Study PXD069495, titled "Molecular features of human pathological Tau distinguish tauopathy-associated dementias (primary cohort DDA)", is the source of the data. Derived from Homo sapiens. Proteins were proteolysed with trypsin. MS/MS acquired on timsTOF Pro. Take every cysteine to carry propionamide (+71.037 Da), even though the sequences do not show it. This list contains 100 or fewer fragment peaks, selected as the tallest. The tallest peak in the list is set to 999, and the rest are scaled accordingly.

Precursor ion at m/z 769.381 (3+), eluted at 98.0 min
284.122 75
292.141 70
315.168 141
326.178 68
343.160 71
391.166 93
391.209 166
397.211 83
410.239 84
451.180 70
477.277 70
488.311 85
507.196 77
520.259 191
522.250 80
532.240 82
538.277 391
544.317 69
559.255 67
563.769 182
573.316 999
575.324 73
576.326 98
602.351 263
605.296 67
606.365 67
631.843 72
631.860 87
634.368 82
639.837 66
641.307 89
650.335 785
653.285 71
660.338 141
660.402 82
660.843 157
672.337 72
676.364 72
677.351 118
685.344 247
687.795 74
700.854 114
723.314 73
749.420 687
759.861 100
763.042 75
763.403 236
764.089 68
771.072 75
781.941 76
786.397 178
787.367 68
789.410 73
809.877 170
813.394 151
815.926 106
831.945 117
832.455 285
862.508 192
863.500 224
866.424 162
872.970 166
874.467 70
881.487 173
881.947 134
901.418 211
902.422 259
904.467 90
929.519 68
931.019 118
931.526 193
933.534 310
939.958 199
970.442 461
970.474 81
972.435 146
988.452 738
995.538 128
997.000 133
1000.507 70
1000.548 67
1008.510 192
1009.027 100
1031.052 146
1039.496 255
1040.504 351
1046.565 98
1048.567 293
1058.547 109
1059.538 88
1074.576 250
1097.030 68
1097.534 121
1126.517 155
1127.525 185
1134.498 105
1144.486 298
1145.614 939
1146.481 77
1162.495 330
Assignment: INSLFLTDLYSPEYPGPSHR (highly likely)
Modifications: none | Theoretical neutral mass: 2305.1379 Da | Cleavages seen: 10 of 19 | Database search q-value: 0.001 | Protein: Septin-7 (SEPTIN7, Q16181) | Measured neutral mass: 2305.121 Da | Order not shown by the fragments: N2-S3, T7-D8, L9-Y10, P12-E13, P15-R20
Annotated peaks: 315.168 = b(3)+; 410.239 = b(4)-H2O+; 520.259 = y(9)++; 563.769 = y(10)++; 575.324 = b(5)+; 650.335 = y(6)+; 809.877 = y(14)++; 813.394 = y(7)+; 866.424 = y(15)++; 904.467 = b(8)+; 939.958 = y(16)++; 1000.548 = b(9)-NH3+; 1039.496 = y(9)+; 1097.030 = y(19)++; 1097.534 = y(19)++ M+1; 1126.517 = y(10)+; 1127.525 = y(10)+ M+1